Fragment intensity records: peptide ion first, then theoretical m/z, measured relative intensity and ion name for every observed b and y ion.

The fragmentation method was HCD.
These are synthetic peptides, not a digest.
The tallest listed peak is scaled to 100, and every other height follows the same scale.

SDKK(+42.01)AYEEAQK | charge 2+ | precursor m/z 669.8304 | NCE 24
m/z=147.113 | height=20 | label=y(1)
m/z=203.066 | height=2 | label=b(2)
m/z=275.171 | height=11 | label=y(2)
m/z=331.161 | height=13 | label=b(3)
m/z=346.208 | height=18 | label=y(3)
m/z=475.251 | height=19 | label=y(4)
m/z=497.230 | height=3 | label=b(8)++
m/z=501.267 | height=52 | label=b(4)
m/z=532.748 | height=2 | label=b(9)++
m/z=568.801 | height=100 | label=y(9)++
m/z=572.304 | height=32 | label=b(5)
m/z=596.778 | height=7 | label=b(10)++
m/z=604.294 | height=20 | label=y(5)
m/z=626.314 | height=8 | label=y(10)++
m/z=735.367 | height=17 | label=b(6)
m/z=767.357 | height=44 | label=y(6)
m/z=838.394 | height=79 | label=y(7)
m/z=864.410 | height=14 | label=b(7)
m/z=993.452 | height=17 | label=b(8)
m/z=1008.500 | height=59 | label=y(8)
m/z=1064.490 | height=13 | label=b(9)
m/z=1192.548 | height=20 | label=b(10)

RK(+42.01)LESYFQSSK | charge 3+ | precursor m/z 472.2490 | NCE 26
m/z=147.113 | height=12 | label=y(1)
m/z=164.111 | height=2 | label=b(2)++
m/z=234.145 | height=3 | label=y(2)
m/z=285.174 | height=7 | label=b(4)++
m/z=298.656 | height=15 | label=y(5)++
m/z=321.177 | height=25 | label=y(3)
m/z=327.214 | height=18 | label=b(2)
m/z=328.690 | height=10 | label=b(5)++
m/z=380.187 | height=8 | label=y(6)++
m/z=440.298 | height=43 | label=b(3)
m/z=449.235 | height=29 | label=y(4)
m/z=569.341 | height=44 | label=b(4)
m/z=596.304 | height=100 | label=y(5)
m/z=656.373 | height=45 | label=b(5)
m/z=759.367 | height=28 | label=y(6)
m/z=819.436 | height=31 | label=b(6)
m/z=846.399 | height=30 | label=y(7)
m/z=966.504 | height=3 | label=b(7)

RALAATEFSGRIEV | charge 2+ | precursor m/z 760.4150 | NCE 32
m/z=360.213 | height=8 | label=y(3)
m/z=412.267 | height=13 | label=b(4)
m/z=474.251 | height=15 | label=b(9)++
m/z=483.304 | height=8 | label=b(5)
m/z=573.336 | height=11 | label=y(5)
m/z=580.812 | height=85 | label=b(11)++
m/z=637.354 | height=20 | label=b(12)++
m/z=660.367 | height=10 | label=y(6)
m/z=701.875 | height=100 | label=b(13)++
m/z=713.394 | height=61 | label=b(7)
m/z=807.436 | height=37 | label=y(7)
m/z=860.462 | height=30 | label=b(8)
m/z=936.479 | height=10 | label=y(8)
m/z=947.495 | height=14 | label=b(9)
m/z=1004.516 | height=12 | label=b(10)
m/z=1037.526 | height=25 | label=y(9)
m/z=1108.563 | height=18 | label=y(10)
m/z=1179.600 | height=20 | label=y(11)
m/z=1292.684 | height=14 | label=y(12)
m/z=1363.722 | height=23 | label=y(13)

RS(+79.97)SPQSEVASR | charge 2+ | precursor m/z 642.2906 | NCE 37
m/z=175.119 | height=75 | label=y(1)
m/z=262.151 | height=16 | label=y(2)
m/z=324.107 | height=56 | label=b(2)
m/z=333.188 | height=20 | label=y(3)
m/z=411.139 | height=5 | label=b(3)
m/z=426.666 | height=2 | label=b(7)++
m/z=432.257 | height=55 | label=y(4)
m/z=437.225 | height=11 | label=y(8)++
m/z=480.741 | height=2 | label=y(9)++
m/z=508.192 | height=2 | label=b(4)
m/z=561.299 | height=12 | label=y(5)
m/z=636.250 | height=9 | label=b(5)
m/z=648.331 | height=26 | label=y(6)
m/z=723.282 | height=3 | label=b(6)
m/z=776.390 | height=10 | label=y(7)
m/z=852.325 | height=16 | label=b(7)
m/z=873.442 | height=100 | label=y(8)
m/z=951.393 | height=9 | label=b(8)
m/z=960.474 | height=81 | label=y(9)
m/z=1022.430 | height=7 | label=b(9)
m/z=1109.462 | height=4 | label=b(10)

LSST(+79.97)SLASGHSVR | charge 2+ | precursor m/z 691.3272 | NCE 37
m/z=175.119 | height=18 | label=y(1)
m/z=201.123 | height=20 | label=b(2)
m/z=274.187 | height=5 | label=y(2)
m/z=357.188 | height=5 | label=y(7)++
m/z=361.219 | height=8 | label=y(3)
m/z=498.278 | height=9 | label=y(4)
m/z=555.300 | height=22 | label=y(5)
m/z=642.332 | height=53 | label=y(6)
m/z=713.369 | height=100 | label=y(7)
m/z=826.453 | height=36 | label=y(8)
m/z=913.485 | height=37 | label=y(9)

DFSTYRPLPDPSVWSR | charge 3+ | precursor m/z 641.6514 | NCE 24
m/z=262.151 | height=1 | label=y(2)
m/z=263.103 | height=25 | label=b(2)
m/z=350.135 | height=5 | label=b(3)
m/z=366.195 | height=24 | label=y(6)++
m/z=434.203 | height=2 | label=b(7)++
m/z=448.230 | height=7 | label=y(3)
m/z=472.235 | height=16 | label=y(8)++
m/z=490.745 | height=2 | label=b(8)++
m/z=547.299 | height=4 | label=y(4)
m/z=634.331 | height=6 | label=y(5)
m/z=655.354 | height=4 | label=y(11)++
m/z=731.383 | height=37 | label=y(6)
m/z=736.886 | height=17 | label=y(12)++
m/z=770.347 | height=3 | label=b(6)
m/z=787.410 | height=24 | label=y(13)++
m/z=830.926 | height=100 | label=y(14)++
m/z=846.410 | height=4 | label=y(7)
m/z=943.463 | height=8 | label=y(8)
m/z=980.484 | height=12 | label=b(8)
m/z=1192.563 | height=6 | label=b(10)

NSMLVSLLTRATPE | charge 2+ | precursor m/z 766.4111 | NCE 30
m/z=148.060 | height=7 | label=y(1)
m/z=202.082 | height=12 | label=b(2)
m/z=245.113 | height=100 | label=y(2)
m/z=333.123 | height=35 | label=b(3)
m/z=346.161 | height=8 | label=y(3)
m/z=446.207 | height=20 | label=b(4)
m/z=545.275 | height=4 | label=b(5)
m/z=573.299 | height=6 | label=y(5)
m/z=632.307 | height=2 | label=b(6)
m/z=674.347 | height=13 | label=y(6)
m/z=745.391 | height=2 | label=b(7)
m/z=787.431 | height=17 | label=y(7)
m/z=858.475 | height=2 | label=b(8)
m/z=900.515 | height=10 | label=y(8)
m/z=959.523 | height=1 | label=b(9)
m/z=987.547 | height=43 | label=y(9)
m/z=1086.615 | height=29 | label=y(10)
m/z=1115.624 | height=3 | label=b(10)
m/z=1186.661 | height=4 | label=b(11)
m/z=1199.699 | height=11 | label=y(11)
m/z=1287.709 | height=38 | label=b(12)
m/z=1330.740 | height=3 | label=y(12)

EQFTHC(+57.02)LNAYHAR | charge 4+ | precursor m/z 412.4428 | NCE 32
m/z=175.119 | height=23 | label=y(1)
m/z=192.111 | height=29 | label=y(3)++
m/z=246.156 | height=42 | label=y(2)
m/z=258.108 | height=2 | label=b(2)
m/z=273.643 | height=14 | label=y(4)++
m/z=309.161 | height=10 | label=y(5)++
m/z=366.183 | height=17 | label=y(6)++
m/z=381.182 | height=35 | label=y(9)+++
m/z=383.215 | height=100 | label=y(3)
m/z=414.865 | height=22 | label=y(10)+++
m/z=422.725 | height=6 | label=y(7)++
m/z=463.888 | height=7 | label=y(11)+++
m/z=502.740 | height=21 | label=y(8)++
m/z=546.278 | height=45 | label=y(4)
m/z=571.270 | height=20 | label=y(9)++
m/z=617.315 | height=29 | label=y(5)
m/z=621.793 | height=4 | label=y(10)++
m/z=731.358 | height=30 | label=y(6)
m/z=844.442 | height=7 | label=y(7)
m/z=1004.473 | height=8 | label=y(8)

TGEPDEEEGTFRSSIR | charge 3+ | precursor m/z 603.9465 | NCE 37
m/z=159.076 | height=53 | label=b(2)
m/z=175.119 | height=26 | label=y(1)
m/z=288.119 | height=12 | label=b(3)
m/z=288.203 | height=3 | label=y(2)
m/z=375.235 | height=3 | label=y(3)
m/z=433.746 | height=2 | label=y(7)++
m/z=462.267 | height=39 | label=y(4)
m/z=526.778 | height=27 | label=y(9)++
m/z=591.299 | height=27 | label=y(10)++
m/z=655.820 | height=71 | label=y(11)++
m/z=713.334 | height=62 | label=y(12)++
m/z=761.860 | height=100 | label=y(13)++
m/z=826.382 | height=3 | label=y(14)++
m/z=854.892 | height=8 | label=y(15)++
m/z=923.506 | height=2 | label=y(8)

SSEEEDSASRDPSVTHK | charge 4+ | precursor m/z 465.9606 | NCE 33
m/z=147.113 | height=26 | label=y(1)
m/z=175.071 | height=57 | label=b(2)
m/z=193.113 | height=2 | label=y(3)++
m/z=284.172 | height=54 | label=y(2)
m/z=304.114 | height=16 | label=b(3)
m/z=334.690 | height=42 | label=y(6)++
m/z=385.219 | height=59 | label=y(3)
m/z=433.157 | height=20 | label=b(4)
m/z=470.254 | height=9 | label=y(8)++
m/z=484.288 | height=29 | label=y(4)
m/z=513.770 | height=100 | label=y(9)++
m/z=549.289 | height=77 | label=y(10)++
m/z=562.199 | height=8 | label=b(5)
m/z=571.320 | height=30 | label=y(5)
m/z=592.805 | height=80 | label=y(11)++
m/z=650.318 | height=58 | label=y(12)++
m/z=668.373 | height=44 | label=y(6)
m/z=677.226 | height=8 | label=b(6)
m/z=714.839 | height=31 | label=y(13)++
m/z=779.361 | height=16 | label=y(14)++

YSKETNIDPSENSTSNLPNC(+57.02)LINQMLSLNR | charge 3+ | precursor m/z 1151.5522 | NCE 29
m/z=175.119 | height=9 | label=y(1)
m/z=289.162 | height=17 | label=y(2)
m/z=379.198 | height=3 | label=b(3)
m/z=402.246 | height=16 | label=y(3)
m/z=489.278 | height=60 | label=y(4)
m/z=508.240 | height=8 | label=b(4)
m/z=602.362 | height=30 | label=y(5)
m/z=609.288 | height=7 | label=b(5)
m/z=723.331 | height=9 | label=b(6)
m/z=733.403 | height=34 | label=y(6)
m/z=783.850 | height=2 | label=b(14)++
m/z=786.903 | height=75 | label=y(13)++
m/z=827.366 | height=5 | label=b(15)++
m/z=836.415 | height=28 | label=b(7)
m/z=843.445 | height=16 | label=y(14)++
m/z=861.461 | height=21 | label=y(7)
m/z=884.387 | height=12 | label=b(16)++
m/z=940.929 | height=23 | label=b(17)++
m/z=943.982 | height=5 | label=y(16)++
m/z=951.442 | height=62 | label=b(8)
m/z=975.504 | height=76 | label=y(8)
m/z=1088.588 | height=45 | label=y(9)
m/z=1126.492 | height=5 | label=b(20)++
m/z=1135.527 | height=4 | label=b(10)
m/z=1183.034 | height=5 | label=b(21)++
m/z=1201.672 | height=19 | label=y(10)
m/z=1239.576 | height=4 | label=b(22)++
m/z=1251.607 | height=17 | label=y(22)++
m/z=1264.569 | height=6 | label=b(11)
m/z=1361.703 | height=15 | label=y(11)
m/z=1475.746 | height=10 | label=y(12)
m/z=1572.798 | height=100 | label=y(13)
m/z=1685.883 | height=3 | label=y(14)
m/z=1799.926 | height=3 | label=y(15)
m/z=1880.851 | height=6 | label=b(17)

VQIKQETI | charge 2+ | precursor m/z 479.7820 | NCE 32
m/z=132.102 | height=45 | label=y(1)
m/z=228.134 | height=100 | label=b(2)
m/z=233.150 | height=27 | label=y(2)
m/z=341.218 | height=10 | label=b(3)
m/z=363.711 | height=4 | label=b(6)++
m/z=430.248 | height=2 | label=y(7)++
m/z=469.313 | height=3 | label=b(4)
m/z=490.251 | height=13 | label=y(4)
m/z=597.372 | height=11 | label=b(5)
m/z=618.346 | height=50 | label=y(5)
m/z=726.414 | height=22 | label=b(6)
m/z=731.430 | height=67 | label=y(6)
m/z=827.462 | height=11 | label=b(7)
m/z=859.488 | height=13 | label=y(7)